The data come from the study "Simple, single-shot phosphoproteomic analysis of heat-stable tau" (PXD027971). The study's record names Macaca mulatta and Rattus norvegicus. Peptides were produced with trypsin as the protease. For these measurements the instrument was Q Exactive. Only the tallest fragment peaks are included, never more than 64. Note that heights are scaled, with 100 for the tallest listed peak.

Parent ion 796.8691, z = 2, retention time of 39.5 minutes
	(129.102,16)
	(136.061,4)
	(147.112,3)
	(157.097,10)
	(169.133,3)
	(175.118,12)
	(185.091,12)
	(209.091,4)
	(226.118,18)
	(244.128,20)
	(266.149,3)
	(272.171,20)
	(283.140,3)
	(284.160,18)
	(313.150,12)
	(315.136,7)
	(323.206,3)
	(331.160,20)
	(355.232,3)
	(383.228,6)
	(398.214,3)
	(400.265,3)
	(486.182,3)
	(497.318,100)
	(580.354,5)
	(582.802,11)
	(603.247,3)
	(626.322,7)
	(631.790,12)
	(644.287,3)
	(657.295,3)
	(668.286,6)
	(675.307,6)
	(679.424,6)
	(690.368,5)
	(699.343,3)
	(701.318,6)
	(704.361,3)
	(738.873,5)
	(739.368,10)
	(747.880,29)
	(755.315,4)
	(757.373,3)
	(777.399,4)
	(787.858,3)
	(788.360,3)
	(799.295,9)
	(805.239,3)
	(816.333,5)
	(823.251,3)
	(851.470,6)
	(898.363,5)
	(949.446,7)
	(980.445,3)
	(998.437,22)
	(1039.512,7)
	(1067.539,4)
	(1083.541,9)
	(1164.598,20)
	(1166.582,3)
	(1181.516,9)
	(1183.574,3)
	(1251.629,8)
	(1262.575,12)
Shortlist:
* DKSPSEGDVT[Phospho]PPKR - 99%
Theoretical neutral mass: 1591.7243 Da
Intensity explained: 67%
Cleavages seen: 7 of 13
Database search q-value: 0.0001
Assigned peaks: {"internal SP-CO": 157.097, "y1": 175.118, "internal SP": 185.091, "b2-H2O": 226.118, "b2": 244.128, "b3-H2O": 313.150, "internal PPK": 323.206, "b3": 331.160, "y3": 400.265, "internal PSEGD": 486.182, "y4": 497.318, "y5-H3PO4": 580.354, "y11-H3PO4^2": 582.802, "y12-H3PO4^2": 626.322, "y11^2": 631.790, "b6": 644.287, "y12^2": 675.307, "y6-H3PO4": 679.424, "y13-H3PO4^2": 690.368, "precursor-H3PO4^2": 747.880, "y6": 777.399, "precursor-H2O^2": 787.858, "precursor-NH3^2": 788.360, "b8": 816.333, "y8-H3PO4": 851.470, "y8": 949.446, "b10-H3PO4": 998.437, "y10-H3PO4": 1067.539, "y11-H3PO4": 1164.598, "y12-H3PO4": 1251.629, "y11": 1262.575}